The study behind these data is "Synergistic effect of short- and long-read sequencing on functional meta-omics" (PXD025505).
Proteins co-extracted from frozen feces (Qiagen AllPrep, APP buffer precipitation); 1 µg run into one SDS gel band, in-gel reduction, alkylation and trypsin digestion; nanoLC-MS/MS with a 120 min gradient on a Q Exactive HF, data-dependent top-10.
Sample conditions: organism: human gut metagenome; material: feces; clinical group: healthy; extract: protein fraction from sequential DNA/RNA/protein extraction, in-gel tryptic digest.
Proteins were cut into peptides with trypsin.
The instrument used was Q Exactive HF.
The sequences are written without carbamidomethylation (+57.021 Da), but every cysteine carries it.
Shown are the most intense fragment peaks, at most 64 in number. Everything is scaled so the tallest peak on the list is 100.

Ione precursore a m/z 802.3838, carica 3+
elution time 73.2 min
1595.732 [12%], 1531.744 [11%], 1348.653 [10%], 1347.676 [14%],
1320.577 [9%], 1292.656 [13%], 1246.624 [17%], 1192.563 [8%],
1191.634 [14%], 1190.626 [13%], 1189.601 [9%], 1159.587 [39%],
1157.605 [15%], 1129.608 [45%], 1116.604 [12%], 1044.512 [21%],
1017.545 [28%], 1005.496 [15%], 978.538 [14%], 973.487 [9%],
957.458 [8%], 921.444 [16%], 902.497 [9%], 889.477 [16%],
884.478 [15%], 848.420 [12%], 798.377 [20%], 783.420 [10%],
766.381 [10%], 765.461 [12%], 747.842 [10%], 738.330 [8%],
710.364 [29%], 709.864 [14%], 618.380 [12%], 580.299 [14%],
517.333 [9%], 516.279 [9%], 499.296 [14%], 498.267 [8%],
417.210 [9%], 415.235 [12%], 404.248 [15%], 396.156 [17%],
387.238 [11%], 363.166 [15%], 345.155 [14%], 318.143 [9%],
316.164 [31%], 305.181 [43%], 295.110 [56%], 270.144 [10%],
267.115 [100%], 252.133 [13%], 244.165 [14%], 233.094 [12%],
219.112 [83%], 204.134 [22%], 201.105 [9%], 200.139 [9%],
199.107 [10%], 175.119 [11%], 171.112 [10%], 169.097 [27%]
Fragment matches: [(204.13, "y2 +GK"), (305.18, "y3 +T"), (404.25, "y4 +V"), (517.33, "y5 +L"), (618.38, "y6 +T"), (765.46, "y7 +F"), (902.50, "y8 +H"), (1159.59, "y10 +PC"), (580.30, "y10^2+"), (1246.62, "y11 +S"), (1347.68, "y12 +T"), (1595.73, "y14 +TM(ox)"), (798.38, "y14^2+"), (921.44, "y16^2+ +FV"), (1005.50, "y18^2+ +PA"), (295.11, "b2 +YM"), (396.16, "b3 +T"), (1044.51, "y9-18"), (1531.74, "y14-64"), (766.38, "y14-64^2+"), (973.49, "y18-64^2+"), (267.12, "a2"), (169.10, "internal-PA"), (171.11, "internal-TP-28"), (199.11, "internal-TP"), (219.11, "internal-AF"), (233.09, "internal-MT"), (252.13, "internal-TPA-18"), (270.14, "internal-TPA"), (316.16, "internal-PAF"), (415.24, "internal-PAFV"), (417.21, "internal-TPAF"), (516.28, "internal-PAFVT")]
Possible sequences:
1) YMTPAFVTM(ox)TSPCHFTLVTGK - 99%
Elemental formula: C108H165N25O31S3; Mass error: +1.3 ppm; Share of listed intensity explained: 63%; Order taken from the database: Y1-M2, P4-A5, F6-V7, T8-M9, P12-C13, G20-K21